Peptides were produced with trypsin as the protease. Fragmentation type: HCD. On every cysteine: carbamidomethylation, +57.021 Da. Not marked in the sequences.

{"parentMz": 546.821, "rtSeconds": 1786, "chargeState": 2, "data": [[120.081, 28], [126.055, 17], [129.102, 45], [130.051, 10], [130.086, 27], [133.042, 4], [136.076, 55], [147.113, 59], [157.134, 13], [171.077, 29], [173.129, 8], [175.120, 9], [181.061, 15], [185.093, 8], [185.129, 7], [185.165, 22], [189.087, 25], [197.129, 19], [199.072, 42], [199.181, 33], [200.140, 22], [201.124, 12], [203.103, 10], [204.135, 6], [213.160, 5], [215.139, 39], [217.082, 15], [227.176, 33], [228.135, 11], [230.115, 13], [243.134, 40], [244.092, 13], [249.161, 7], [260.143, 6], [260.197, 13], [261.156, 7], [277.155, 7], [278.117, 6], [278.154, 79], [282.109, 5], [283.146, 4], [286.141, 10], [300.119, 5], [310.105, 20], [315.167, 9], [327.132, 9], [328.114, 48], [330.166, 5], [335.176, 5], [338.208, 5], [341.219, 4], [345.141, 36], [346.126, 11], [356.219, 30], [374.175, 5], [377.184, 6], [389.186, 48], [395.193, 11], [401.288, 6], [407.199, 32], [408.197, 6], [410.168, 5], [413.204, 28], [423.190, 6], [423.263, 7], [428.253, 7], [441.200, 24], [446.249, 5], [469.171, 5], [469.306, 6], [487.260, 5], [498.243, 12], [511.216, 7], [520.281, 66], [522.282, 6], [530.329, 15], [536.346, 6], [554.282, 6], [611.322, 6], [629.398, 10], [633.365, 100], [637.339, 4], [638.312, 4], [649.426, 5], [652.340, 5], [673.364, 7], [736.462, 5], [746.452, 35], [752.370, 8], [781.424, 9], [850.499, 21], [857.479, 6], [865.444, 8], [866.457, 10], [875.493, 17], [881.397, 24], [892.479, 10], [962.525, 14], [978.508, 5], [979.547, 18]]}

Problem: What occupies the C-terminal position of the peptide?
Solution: Residue: lysine (K).

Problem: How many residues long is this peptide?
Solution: 9 amino acid residues.

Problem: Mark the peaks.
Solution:
m/z 129.102: y1-18
m/z 130.086: y1-17
m/z 136.076: imm(Y)
m/z 147.113: y1
m/z 215.139: a2
m/z 243.134: b2
m/z 260.197: y2
m/z 423.263: y3
m/z 536.346: y4
m/z 649.426: y5
m/z 736.462: y6
m/z 850.499: y7
m/z 962.525: y8-17
m/z 979.547: y8

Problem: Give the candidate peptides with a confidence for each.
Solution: IENSILYIK (99%)
Apparently also in the isolation window: ESEILLEMK (2+), giving b2 217.082, y2 278.154, b3 346.126, y3 407.199, y4 520.281, y5 633.365, y6 746.452, y7 875.493